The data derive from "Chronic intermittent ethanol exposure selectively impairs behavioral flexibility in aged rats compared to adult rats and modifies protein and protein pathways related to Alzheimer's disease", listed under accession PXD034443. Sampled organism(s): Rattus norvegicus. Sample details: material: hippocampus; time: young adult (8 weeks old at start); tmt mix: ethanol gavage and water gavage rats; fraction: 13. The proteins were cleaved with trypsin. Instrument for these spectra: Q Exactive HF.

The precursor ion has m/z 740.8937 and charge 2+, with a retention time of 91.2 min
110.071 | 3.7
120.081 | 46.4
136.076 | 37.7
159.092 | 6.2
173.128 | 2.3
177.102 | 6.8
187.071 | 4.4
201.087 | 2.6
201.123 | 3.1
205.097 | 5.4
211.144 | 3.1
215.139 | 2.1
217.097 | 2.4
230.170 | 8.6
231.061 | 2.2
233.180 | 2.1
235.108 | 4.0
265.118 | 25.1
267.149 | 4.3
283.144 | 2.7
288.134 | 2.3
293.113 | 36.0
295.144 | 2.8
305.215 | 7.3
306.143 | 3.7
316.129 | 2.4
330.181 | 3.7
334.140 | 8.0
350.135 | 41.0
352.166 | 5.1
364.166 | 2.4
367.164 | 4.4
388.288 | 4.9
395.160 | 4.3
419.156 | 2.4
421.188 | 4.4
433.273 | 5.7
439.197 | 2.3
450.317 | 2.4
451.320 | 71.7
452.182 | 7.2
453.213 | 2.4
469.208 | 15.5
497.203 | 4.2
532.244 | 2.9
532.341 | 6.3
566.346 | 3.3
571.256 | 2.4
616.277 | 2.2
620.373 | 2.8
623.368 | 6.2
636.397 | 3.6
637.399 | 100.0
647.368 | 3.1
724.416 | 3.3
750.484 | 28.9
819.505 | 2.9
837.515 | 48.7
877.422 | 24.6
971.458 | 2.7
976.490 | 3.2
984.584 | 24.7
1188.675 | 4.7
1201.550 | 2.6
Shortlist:
  YEGFFSLWK(tmtpro) | 99%
Modifications: a TMTpro tag on K9
Share of listed intensity explained: 79%
Backbone bonds with an ion: 7 of 8
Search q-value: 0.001
From protein: Mitochondrial 2-oxoglutarate/malate carrier protein (Slc25a11, P97700)
Residues: 272-280
Species: Rattus norvegicus
Precursor neutral mass: 1479.773 Da
Order not fixed by the main ion series: Y1-E2
Explained peaks:
ion	m/z
y2	637.399
y1	451.320
y4	837.515
F immonium	120.081
b3	350.135
Y immonium	136.076
b2	293.113
y3	750.484
a2	265.118
y5	984.584
a4	469.208
internal EGF	334.140
tag ion	305.215
internal GF-CO	177.102
W immonium	159.092
internal GF	205.097
internal GFF	352.166
y7	1188.675
internal EG	187.071
internal FF-CO	267.149
b4	497.203
internal FS	235.108
internal SL	201.123
y4-H2O	819.505
y2-NH3	620.373
internal FF	295.144
internal FS-H2O	217.097
internal EGF-H2O	316.129
internal SL-CO	173.128
internal GFFS	439.197